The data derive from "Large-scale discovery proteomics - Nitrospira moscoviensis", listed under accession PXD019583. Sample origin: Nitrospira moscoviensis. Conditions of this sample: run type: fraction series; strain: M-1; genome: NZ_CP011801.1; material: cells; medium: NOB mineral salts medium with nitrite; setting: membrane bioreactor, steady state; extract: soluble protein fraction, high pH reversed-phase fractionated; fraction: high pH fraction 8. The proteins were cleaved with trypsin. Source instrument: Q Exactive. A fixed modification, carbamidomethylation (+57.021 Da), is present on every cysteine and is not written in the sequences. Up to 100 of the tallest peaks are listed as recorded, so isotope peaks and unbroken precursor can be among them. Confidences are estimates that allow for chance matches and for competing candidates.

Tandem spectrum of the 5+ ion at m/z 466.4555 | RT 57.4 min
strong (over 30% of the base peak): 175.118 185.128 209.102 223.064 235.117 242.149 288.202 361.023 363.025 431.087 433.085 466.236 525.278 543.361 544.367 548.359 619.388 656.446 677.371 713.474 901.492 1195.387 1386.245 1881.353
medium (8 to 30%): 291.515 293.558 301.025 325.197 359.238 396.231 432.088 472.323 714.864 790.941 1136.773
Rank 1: AGAIAHGVAPHDDFKQGLALALR
Estimated confidence: 90%
PTMs: none
Molecular formula: C104H166N32O29
Precursor error: -3.7 ppm
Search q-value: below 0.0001
Organism: Nitrospira moscoviensis
Peak labels: 175.118 y_1 +R | 288.202 y_2 +L | 359.238 y_3 +A | 472.323 y_4 +L | 543.361 y_5 +A | 656.446 y_6 +L | 713.474 y_7 +G | 790.941 y_14^2 | 677.371 b_8 | 242.149 int. GAI | 544.367 y_5+i